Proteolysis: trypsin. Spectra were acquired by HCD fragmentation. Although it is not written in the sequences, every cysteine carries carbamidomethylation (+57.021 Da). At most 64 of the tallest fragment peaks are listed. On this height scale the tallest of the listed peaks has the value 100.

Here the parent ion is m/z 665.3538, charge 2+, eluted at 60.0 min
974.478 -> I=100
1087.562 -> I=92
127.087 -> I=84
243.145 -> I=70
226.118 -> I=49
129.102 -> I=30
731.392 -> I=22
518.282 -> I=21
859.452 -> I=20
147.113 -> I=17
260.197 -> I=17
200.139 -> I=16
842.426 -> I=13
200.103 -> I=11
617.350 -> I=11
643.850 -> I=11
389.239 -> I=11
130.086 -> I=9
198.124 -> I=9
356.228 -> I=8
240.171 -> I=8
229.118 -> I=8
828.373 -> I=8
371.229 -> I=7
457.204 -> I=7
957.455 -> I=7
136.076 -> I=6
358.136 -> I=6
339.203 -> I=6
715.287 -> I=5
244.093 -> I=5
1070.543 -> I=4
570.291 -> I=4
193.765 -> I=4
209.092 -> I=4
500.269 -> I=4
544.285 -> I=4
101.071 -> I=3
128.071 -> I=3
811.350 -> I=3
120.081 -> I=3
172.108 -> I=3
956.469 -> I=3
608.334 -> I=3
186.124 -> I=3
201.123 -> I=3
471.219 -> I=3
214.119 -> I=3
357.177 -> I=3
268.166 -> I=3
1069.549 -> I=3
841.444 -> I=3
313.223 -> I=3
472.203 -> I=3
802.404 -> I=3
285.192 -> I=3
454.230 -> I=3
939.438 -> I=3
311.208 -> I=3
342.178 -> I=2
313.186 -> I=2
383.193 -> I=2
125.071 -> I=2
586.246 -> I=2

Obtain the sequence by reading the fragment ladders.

The precursor at m/z 665.3538, charge 2+, has a neutral mass of 1328.693 Da.

y series read C-terminus first; origin at water plus a proton (19.018):
y1 147.113: +128.095 = K
y2 260.197: +113.084 = L/I
y3 389.239: +129.042 = E
y4 518.282: +129.043 = E
y5 617.350: +99.068 = V
y6 731.392: +114.042 = N
y7 859.452: +128.060 = Q
y8 974.478: +115.026 = D
y9 1087.562: +113.084 = L/I
Taking the last y ion from MH+ leaves 242.14 = a gap consistent with E + L/I, or K + N

b series, N-terminal residue first, counted from a proton (1.007):
b2 243.145: +242.138 = a gap consistent with E + L/I, or K + N
b3 356.228: +113.083 = L/I

These steps get as far as {242.138}LDQNVEELK, leaving the gaps open. Any L could be I.

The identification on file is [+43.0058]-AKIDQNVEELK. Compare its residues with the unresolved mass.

242.138 Da is [+43.0058]-AK, whose residues add up to 242.138.
The peptide's calculated mass is 1328.694 Da.

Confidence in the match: fairly high
Ions assigned: y8 = 974.478, y9 = 1087.562, b2 = 243.145, b2-17 = 226.118, y1-18 = 129.102, y6 = 731.392, y4 = 518.282, y7 = 859.452, y1 = 147.113, y2 = 260.197, y7-17 = 842.426, y5 = 617.350, y3 = 389.239, y1-17 = 130.086, b3 = 356.228, int(ID) = 229.118, y3-18 = 371.229, int(DQNV) = 457.204, y8-17 = 957.455, int(DQN) = 358.136, b3-17 = 339.203, int(DQ) = 244.093, y9-17 = 1070.543, y4-18 = 500.269, y9^2 = 544.285, Imm-Q = 101.071, y8-18 = 956.469, y10^2 = 608.334, int(NV-28) = 186.124, int(ID-28) = 201.123, int(IDQN) = 471.219, int(NV) = 214.119, int(IDQ) = 357.177, y9-18 = 1069.549, y7-18 = 841.444, int(NVEE) = 472.203, b4-17 = 454.230, int(QNV) = 342.178